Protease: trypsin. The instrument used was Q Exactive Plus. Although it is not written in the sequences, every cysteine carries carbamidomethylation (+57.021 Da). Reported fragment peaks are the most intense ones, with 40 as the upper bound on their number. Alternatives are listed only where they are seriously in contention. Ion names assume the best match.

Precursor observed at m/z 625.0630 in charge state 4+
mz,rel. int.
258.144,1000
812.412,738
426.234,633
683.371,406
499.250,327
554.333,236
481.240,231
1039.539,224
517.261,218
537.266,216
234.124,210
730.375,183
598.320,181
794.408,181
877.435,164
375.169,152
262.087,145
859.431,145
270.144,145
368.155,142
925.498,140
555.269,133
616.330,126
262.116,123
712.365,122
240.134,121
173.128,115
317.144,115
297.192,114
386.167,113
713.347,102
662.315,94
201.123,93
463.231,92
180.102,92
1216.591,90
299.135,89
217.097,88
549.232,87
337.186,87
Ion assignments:
173.128 → internal SL-CO
201.123 → internal SL
234.124 → internal NF-CO
240.134 → y3-H2O
258.144 → y3
262.087 → internal M(+15.99)N
262.116 → internal NF
297.192 → internal KPA
299.135 → b4-H2O
317.144 → b4
337.186 → internal PAPA
375.169 → internal LM(+15.99)N
386.167 → b5-H2O
426.234 → y5
499.250 → b6-H2O
517.261 → b6
554.333 → y6
598.320 → b7-H2O
616.330 → b7
683.371 → y7
712.365 → b8-H2O
713.347 → b8-NH3
730.375 → b8
794.408 → y8-H2O
812.412 → y8
859.431 → b9-H2O
877.435 → b9
925.498 → y9
1039.539 → y10
What it could be: {"SAGTSLVNFFSSLM(+15.99)NLEEKPAPAA": 0.99}
PTMs: oxidation on M14; Formula: C110H173N27O37S; Calculated monoisotopic mass: 2496.2206 Da; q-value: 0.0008; Neutral mass: 2496.223 Da; Residues whose order the peaks leave open: S1-T4, S5-L6, F10-M14, P20-A21, P22-A24